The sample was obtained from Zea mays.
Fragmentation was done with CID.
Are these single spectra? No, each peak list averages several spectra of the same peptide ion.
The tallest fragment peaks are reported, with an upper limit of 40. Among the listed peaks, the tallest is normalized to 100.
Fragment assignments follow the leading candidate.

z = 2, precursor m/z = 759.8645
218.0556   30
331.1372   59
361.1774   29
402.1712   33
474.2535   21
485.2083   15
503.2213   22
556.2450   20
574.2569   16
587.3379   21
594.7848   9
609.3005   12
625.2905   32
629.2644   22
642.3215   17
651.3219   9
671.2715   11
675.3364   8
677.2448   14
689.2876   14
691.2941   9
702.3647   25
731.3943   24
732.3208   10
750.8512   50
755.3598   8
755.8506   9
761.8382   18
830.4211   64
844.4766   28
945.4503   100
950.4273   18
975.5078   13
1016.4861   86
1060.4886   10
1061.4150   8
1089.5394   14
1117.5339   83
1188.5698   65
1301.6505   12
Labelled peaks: 218.0556 [b2], 331.1372 [b3], 361.1774 [y3], 402.1712 [b4], 474.2535 [y4], 485.2083 [b5-H2O], 503.2213 [b5], 556.2450 [b6-H2O], 574.2569 [b6], 587.3379 [y5], 594.7848 [y12++], 642.3215 [y13-H2O++], 651.3219 [y13++], 671.2715 [b7-H2O], 689.2876 [b7], 702.3647 [y6], 750.8512 [prec-H2O++], 830.4211 [y8], 945.4503 [y9], 1016.4861 [y10], 1117.5339 [y11], 1188.5698 [y12], 1301.6505 [y13]
Rank 1: GC[+57.0215]LATADAGDLLGER (confidence 99%)
Mods: carbamidomethylation on C2
Formula: C61H103N19O24S
Intensity explained: 76%
Backbone bonds with an ion: 10 of 14